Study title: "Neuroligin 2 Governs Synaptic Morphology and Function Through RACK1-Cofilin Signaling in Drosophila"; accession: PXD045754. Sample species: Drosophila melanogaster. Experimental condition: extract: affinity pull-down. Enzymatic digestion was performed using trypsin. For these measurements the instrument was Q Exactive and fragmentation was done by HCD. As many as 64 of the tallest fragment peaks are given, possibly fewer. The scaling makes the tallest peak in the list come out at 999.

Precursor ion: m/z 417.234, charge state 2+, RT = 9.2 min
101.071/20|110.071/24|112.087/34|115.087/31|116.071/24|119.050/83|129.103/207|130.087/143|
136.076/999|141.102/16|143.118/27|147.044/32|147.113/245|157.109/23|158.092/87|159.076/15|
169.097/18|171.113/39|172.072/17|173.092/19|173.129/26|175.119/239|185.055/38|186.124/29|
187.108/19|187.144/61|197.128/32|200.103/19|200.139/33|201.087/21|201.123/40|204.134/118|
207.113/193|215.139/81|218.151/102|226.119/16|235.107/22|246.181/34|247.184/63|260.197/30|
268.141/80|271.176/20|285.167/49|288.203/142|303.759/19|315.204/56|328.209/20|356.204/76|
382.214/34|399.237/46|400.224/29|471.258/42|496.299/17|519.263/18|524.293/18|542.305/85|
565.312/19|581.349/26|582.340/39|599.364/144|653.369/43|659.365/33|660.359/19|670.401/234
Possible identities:
  YAQRPAK (confidence 98%)
Molecular formula: C37H60N12O10
Calculated mass: 832.4555 Da
Cleavages seen: 5 of 6
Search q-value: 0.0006
Neutral mass: 832.453 Da
Matched peaks:
101.071/20 = immonium Q|110.071/24 = unknown|112.087/34 = immonium R-NH3|115.087/31 = unknown|116.071/24 = unknown|119.050/83 = unknown|129.103/207 = y1-H2O|130.087/143 = y1-NH3|
136.076/999 = immonium Y|141.102/16 = internal-PA-CO|143.118/27 = unknown|147.044/32 = unknown|147.113/245 = y1|157.109/23 = unknown|158.092/87 = unknown|159.076/15 = unknown|
169.097/18 = internal-PA|171.113/39 = unknown|172.072/17 = unknown|173.092/19 = unknown|173.129/26 = unknown|175.119/239 = unknown|185.055/38 = unknown|186.124/29 = unknown|
187.108/19 = unknown|187.144/61 = unknown|197.128/32 = unknown|200.103/19 = internal-AQ|200.139/33 = y2-H2O|201.087/21 = unknown|201.123/40 = y2-NH3|204.134/118 = unknown|
207.113/193 = a2|215.139/81 = unknown|218.151/102 = y2|226.119/16 = unknown|235.107/22 = b2|246.181/34 = unknown|247.184/63 = unknown|260.197/30 = unknown|
268.141/80 = unknown|271.176/20 = unknown|285.167/49 = internal-QR|288.203/142 = unknown|303.759/19 = unknown|315.204/56 = y3|328.209/20 = unknown|356.204/76 = internal-AQR|
382.214/34 = unknown|399.237/46 = unknown|400.224/29 = unknown|471.258/42 = unknown|496.299/17 = unknown|519.263/18 = b4|524.293/18 = unknown|542.305/85 = unknown|
565.312/19 = unknown|581.349/26 = unknown|582.340/39 = y5-NH3|599.364/144 = y5|653.369/43 = y6-NH3|659.365/33 = unknown|660.359/19 = unknown|670.401/234 = y6